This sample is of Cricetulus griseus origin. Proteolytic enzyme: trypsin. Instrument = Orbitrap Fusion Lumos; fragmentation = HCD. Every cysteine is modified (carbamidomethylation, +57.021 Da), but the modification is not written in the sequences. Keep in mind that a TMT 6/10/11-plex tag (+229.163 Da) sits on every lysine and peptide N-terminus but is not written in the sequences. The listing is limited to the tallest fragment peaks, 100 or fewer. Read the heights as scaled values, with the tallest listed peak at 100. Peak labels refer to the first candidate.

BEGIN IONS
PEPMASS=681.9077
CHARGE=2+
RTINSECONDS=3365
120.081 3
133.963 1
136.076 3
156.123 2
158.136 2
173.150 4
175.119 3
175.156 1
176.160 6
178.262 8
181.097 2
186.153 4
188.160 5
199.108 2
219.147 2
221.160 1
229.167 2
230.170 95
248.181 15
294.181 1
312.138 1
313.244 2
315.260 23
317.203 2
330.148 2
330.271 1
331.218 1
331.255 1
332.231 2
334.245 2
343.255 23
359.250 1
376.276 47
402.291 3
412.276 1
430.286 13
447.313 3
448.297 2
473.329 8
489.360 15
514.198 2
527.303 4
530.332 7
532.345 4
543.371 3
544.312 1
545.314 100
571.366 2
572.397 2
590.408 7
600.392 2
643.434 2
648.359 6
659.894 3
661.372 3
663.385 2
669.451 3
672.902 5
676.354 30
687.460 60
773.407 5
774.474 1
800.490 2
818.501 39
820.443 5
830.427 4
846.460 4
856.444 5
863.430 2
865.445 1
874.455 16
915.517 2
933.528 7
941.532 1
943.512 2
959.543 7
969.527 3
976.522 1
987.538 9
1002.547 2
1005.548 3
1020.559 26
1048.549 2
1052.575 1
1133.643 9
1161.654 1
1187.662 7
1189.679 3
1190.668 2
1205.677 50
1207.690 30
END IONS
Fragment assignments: 376.28 [y1] | 489.36 [y2] | 590.41 [y3] | 687.46 [y4] | 818.50 [y5] | 933.53 [y6] | 1020.56 [y7] | 343.26 [b1] | 430.29 [b2] | 545.31 [b3] | 676.35 [b4] | 773.41 [b5] | 874.46 [b6] | 987.54 [b7] | 359.25 [y1-NH3] | 572.40 [y3-H2O] | 669.45 [y4-H2O] | 800.49 [y5-H2O] | 915.52 [y6-H2O] | 1002.55 [y7-H2O] | 412.28 [b2-H2O] | 527.30 [b3-H2O] | 856.44 [b6-H2O] | 969.53 [b7-H2O] | 315.26 [a1] | 402.29 [a2] | 648.36 [a4] | 846.46 [a6] | 959.54 [a7] | 672.90 [prec-H2O^2+] | 181.10 [int PT-H2O] | 199.11 [int PT] | 312.14 [int MPT-H2O] | 330.15 [int MPT] | 230.17 [cleaved tag]
Putative IDs:
#1 ISDMPTIK, probability 99%
Monoisotopic mass: 1361.7994 Da
Precursor error: +1.0 ppm
Share of listed intensity explained: 70%
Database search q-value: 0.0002
Taxon: Cricetulus griseus